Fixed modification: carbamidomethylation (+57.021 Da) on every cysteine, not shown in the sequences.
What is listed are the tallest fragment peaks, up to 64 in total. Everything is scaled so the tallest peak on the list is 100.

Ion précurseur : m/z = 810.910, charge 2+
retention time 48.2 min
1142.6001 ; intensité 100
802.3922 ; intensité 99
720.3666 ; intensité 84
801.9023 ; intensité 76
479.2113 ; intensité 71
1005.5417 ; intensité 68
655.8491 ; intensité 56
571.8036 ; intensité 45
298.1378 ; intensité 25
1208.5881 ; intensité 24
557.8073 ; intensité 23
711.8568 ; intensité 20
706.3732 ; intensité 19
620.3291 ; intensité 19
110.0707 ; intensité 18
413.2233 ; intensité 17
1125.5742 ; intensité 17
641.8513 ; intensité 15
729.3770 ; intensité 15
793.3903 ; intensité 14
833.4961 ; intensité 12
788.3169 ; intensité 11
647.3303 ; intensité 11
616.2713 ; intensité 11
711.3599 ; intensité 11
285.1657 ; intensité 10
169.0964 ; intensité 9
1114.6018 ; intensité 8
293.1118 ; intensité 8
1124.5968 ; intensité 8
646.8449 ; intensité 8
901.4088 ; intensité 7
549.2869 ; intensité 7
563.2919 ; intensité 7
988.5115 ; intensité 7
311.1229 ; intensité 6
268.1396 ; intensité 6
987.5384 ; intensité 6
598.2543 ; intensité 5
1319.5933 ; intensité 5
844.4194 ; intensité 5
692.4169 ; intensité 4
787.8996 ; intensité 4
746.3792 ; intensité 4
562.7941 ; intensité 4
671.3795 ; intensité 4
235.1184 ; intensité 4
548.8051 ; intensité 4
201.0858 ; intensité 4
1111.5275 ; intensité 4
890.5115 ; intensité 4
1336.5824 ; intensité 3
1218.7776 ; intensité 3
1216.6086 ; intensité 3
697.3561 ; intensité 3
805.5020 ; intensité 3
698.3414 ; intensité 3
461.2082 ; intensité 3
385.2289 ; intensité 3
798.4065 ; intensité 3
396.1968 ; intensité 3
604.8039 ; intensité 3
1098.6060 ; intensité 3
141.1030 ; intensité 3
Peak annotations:
| m/z | ion |
|---|---|
| 311.1229 | y2+ +EY |
| 479.2113 | y4+ +PA |
| 616.2713 | y5+ +H |
| 788.3169 | y7+ +GD |
| 901.4088 | y8+ +L |
| 1111.5275 | y10+ +PL |
| 1208.5881 | y11+ +P |
| 604.8039 | y11++ |
| 285.1657 | b2+ +QR |
| 413.2233 | b3+ +Q |
| 833.4961 | b7+ |
| 890.5115 | b8+ +G |
| 1005.5417 | b9+ +D |
| 1142.6001 | b10+ +H |
| 571.8036 | b10++ |
| 620.3291 | b11++ +P |
| 655.8491 | b12++ +A |
| 720.3666 | b13++ +E |
| 293.1118 | y2-H2O+ |
| 598.2543 | y5-H2O+ |
| 268.1396 | b2-NH3+ |
| 396.1968 | b3-NH3+ |
| 987.5384 | b9-H2O+ |
| 988.5115 | b9-NH3+ |
| 1124.5968 | b10-H2O+ |
| 1125.5742 | b10-NH3+ |
| 562.7941 | b10-H2O++ |
| 563.2919 | b10-NH3++ |
| 646.8449 | b12-H2O++ |
| 647.3303 | b12-NH3++ |
| 711.3599 | b13-H2O++ |
| 711.8568 | b13-NH3++ |
| 385.2289 | a3+ |
| 805.5020 | a7+ |
| 1114.6018 | a10+ |
| 801.9023 | precursor-H2O++ |
| 802.3922 | precursor-NH3++ |
| 141.1030 | internal PA-CO |
| 169.0964 | internal PA |
| 201.0858 | internal AE |
| 235.1184 | internal HP |
| 298.1378 | internal PAE |
| 110.0707 | imm H |
Candidate peptides:
1. QRQPPLLGDHPAEY 99%
PTMs: none | Chemical formula: C72H109N21O22 | Monoisotopic mass: 1619.8056 Da | Share of listed intensity explained: 86% | Backbone bonds with an ion: 11 of 13 | Observed mass: 1619.805 Da | Residues the ladder does not order: Q1-R2, P5-L6

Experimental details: In terms of species, the sample is from Homo sapiens. Fragmentation mode: HCD.